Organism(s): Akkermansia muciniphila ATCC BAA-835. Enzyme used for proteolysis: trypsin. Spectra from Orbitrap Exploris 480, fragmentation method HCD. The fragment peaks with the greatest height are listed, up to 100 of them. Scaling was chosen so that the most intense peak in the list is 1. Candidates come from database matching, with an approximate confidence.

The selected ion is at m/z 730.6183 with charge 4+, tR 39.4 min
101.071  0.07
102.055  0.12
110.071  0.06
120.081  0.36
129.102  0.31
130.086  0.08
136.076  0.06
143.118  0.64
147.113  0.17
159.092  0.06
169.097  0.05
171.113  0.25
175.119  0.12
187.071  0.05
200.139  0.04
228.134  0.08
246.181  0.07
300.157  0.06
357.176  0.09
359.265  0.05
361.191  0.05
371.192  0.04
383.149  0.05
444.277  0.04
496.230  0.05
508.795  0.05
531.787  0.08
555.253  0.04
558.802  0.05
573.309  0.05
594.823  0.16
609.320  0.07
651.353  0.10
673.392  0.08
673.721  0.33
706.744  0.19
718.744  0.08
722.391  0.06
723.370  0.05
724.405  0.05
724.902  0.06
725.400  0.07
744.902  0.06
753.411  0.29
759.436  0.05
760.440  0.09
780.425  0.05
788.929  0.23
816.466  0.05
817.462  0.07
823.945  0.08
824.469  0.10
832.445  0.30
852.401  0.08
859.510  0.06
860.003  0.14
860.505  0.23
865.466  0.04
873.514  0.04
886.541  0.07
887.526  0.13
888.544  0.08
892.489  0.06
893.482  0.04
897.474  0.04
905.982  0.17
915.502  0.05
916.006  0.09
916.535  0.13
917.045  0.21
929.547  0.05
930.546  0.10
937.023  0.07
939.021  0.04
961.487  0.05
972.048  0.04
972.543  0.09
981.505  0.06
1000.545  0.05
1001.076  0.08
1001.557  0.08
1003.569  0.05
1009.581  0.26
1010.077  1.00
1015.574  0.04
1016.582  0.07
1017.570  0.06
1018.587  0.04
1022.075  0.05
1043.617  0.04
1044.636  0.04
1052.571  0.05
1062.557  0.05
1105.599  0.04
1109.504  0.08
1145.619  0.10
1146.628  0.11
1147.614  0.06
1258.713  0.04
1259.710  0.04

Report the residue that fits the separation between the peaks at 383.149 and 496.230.
The gap comes to 113.081. The residue that fits is leucine or isoleucine (L/I), residue mass 113.084.

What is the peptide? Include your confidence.
- MNHLLNEEQFSAGFLPAWFEARRR, 0.99

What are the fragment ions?
imm(F) (120.081), y14^2 (832.445), y12^2 (753.411), y13^2 (788.929), y15^2 (905.982), y9^2 (594.823), y1 (175.119), imm(E) (102.055), y14-NH3^2 (823.945), b7 (852.401), b9 (1109.504), imm(Q) (101.071), y11^2 iso1 (725.400), b5 (609.320), imm(H) (110.071), y11^2 (724.902), y12-NH3^2 (744.902), imm(W) (159.092), b3 (383.149), y16-NH3^2 (961.487), b6 (723.370), b4 (496.230), y6-H2O (816.466), y13-NH3^2 (780.425), y15-NH3^2 (897.474), b9^2 (555.253)
Further peaks fit a co-eluting peptide: AVGEIAKFLIEEGQDKVLVK (3+), giving y1 (147.113), b2 (171.113), b3 (228.134), y2 (246.181), b4 (357.176), y3 (359.265), y8 (886.541), b9 (929.547), y9 (1015.574)